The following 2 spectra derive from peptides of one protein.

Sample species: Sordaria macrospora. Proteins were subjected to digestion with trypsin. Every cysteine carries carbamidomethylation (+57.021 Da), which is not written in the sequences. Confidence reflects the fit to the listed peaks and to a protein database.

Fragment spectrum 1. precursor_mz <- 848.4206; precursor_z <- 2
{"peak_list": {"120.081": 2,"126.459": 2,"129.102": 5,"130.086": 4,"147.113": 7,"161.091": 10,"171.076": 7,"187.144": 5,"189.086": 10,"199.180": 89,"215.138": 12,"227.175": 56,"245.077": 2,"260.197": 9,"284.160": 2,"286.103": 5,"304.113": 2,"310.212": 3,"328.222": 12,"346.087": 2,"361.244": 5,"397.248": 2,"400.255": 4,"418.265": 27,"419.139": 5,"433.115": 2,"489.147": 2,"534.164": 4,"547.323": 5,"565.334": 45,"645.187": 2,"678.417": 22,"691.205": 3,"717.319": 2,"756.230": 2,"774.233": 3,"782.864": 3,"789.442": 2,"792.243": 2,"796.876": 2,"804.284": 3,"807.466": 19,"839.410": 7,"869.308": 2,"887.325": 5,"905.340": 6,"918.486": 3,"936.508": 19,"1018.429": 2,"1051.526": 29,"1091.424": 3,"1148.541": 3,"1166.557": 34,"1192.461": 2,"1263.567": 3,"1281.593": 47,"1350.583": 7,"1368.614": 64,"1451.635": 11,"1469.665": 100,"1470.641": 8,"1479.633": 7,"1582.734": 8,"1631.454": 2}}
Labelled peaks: Imm-F at 120.081; y1-H2O at 129.102; y1-NH3 at 130.086; y1 at 147.113; TS-CO internal at 161.091; TS-H2O internal at 171.076; LT-CO internal at 187.144; TS internal at 189.086; a2 at 199.180; LT internal at 215.138; b2 at 227.175; DE internal at 245.077; y2 at 260.197; TSD-H2O internal at 286.103; TSD internal at 304.113; b3-H2O at 310.212; b3 at 328.222; DDD internal at 346.087; y3 at 361.244; b4-H2O at 397.248; y4-H2O at 400.255; y4 at 418.265; TSDD internal at 419.139; DDEE internal at 489.147; y5-H2O at 547.323; y5 at 565.334; y6 at 678.417; y14-H2O(2+) at 782.864; y7-H2O at 789.442; y7 at 807.466; p-H2O(2+) at 839.410; y8-H2O at 918.486; y8 at 936.508; b9 at 1018.429; y9 at 1051.526; y10-H2O at 1148.541; y10 at 1166.557; y11-H2O at 1263.567; y11 at 1281.593; y12 at 1368.614; y13 at 1469.665; y14 at 1582.734
Peptide call: ILTSDDDEEIFGTLK
Posterior probability: 99%
Other contenders: none found

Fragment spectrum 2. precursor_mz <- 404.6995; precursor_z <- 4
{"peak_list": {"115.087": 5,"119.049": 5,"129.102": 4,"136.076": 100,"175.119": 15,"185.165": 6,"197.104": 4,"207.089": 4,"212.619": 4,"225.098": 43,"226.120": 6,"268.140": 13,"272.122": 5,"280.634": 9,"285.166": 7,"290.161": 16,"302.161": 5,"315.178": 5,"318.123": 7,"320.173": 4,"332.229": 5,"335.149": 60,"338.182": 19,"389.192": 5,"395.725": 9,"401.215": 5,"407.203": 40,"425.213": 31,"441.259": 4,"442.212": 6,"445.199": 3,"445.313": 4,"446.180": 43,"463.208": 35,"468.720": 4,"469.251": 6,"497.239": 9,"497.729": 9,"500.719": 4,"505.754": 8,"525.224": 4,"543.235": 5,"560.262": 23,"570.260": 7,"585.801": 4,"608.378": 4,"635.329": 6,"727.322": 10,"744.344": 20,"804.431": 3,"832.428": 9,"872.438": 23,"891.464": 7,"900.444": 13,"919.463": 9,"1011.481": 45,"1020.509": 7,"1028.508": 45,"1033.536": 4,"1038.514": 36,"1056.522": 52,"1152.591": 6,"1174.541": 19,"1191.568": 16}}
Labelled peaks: Imm-Y at 136.076; y1 at 175.119; a2 at 197.104; b2-H2O at 207.089; b2 at 225.098; PQ internal at 226.120; y4-NH3(2+) at 272.122; y4(2+) at 280.634; QR internal at 285.166; y2-NH3 at 318.123; b3-H2O at 320.173; y2 at 335.149; b3 at 338.182; b4-H2O at 407.203; b4 at 425.213; y7-NH3(2+) at 442.212; y3-H2O at 445.199; y3-NH3 at 446.180; y3 at 463.208; QRPS internal at 469.251; y8-H2O(2+) at 505.754; y4-NH3 at 543.235; y4 at 560.262; y6-NH3 at 727.322; y6 at 744.344; b7 at 872.438; y7 at 900.444; y8-NH3 at 1011.481; y8 at 1028.508; b9-H2O at 1038.514; b9 at 1056.522; y9-NH3 at 1174.541; y9 at 1191.568
Peptide call: HSLSYQRPSPQCR
Posterior probability: 99%
Other contenders: none found

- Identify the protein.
  Glycoside hydrolase family 125 protein (SMACR_07631, A0A8S8ZT88).

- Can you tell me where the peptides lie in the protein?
  HSLSYQRPSPQCR (57-69), ILTSDDDEEIFGTLK (490-504).

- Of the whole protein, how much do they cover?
  Coverage: 28 of 560 residues, 5%.